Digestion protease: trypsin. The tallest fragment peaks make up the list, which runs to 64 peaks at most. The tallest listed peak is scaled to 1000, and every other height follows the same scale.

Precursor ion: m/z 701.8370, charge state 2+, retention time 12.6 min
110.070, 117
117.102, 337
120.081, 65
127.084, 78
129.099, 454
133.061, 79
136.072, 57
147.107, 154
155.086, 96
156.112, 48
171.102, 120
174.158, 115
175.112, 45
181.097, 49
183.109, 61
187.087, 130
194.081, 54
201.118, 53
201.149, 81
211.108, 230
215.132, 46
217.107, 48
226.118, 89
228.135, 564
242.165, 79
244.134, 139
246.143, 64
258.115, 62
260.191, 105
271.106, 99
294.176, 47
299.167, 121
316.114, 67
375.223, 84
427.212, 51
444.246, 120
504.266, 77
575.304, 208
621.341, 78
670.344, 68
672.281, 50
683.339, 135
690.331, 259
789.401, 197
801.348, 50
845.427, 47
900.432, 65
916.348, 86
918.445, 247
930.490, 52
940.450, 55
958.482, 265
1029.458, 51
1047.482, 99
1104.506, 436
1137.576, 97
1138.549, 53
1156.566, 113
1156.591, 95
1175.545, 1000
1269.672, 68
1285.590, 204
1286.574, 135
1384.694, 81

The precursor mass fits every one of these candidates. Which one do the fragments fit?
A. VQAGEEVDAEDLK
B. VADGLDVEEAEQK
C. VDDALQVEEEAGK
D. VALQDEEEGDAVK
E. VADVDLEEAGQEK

Answer: A
b and y ions with a match: 10 for A, 1 for B, 0 for C, 0 for D and 0 for E.

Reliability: very high
What each peak is:
ion	m/z
y11	1175.545
b2	228.135
y10	1104.506
y6	690.331
y8	918.445
b2-NH3	211.108
y5	575.304
y12-H2O	1285.590
y7	789.401
y12-NH3	1286.574
y9	1047.482
y3	375.223
y4	504.266
int. GEE	316.114
y8-H2O	900.432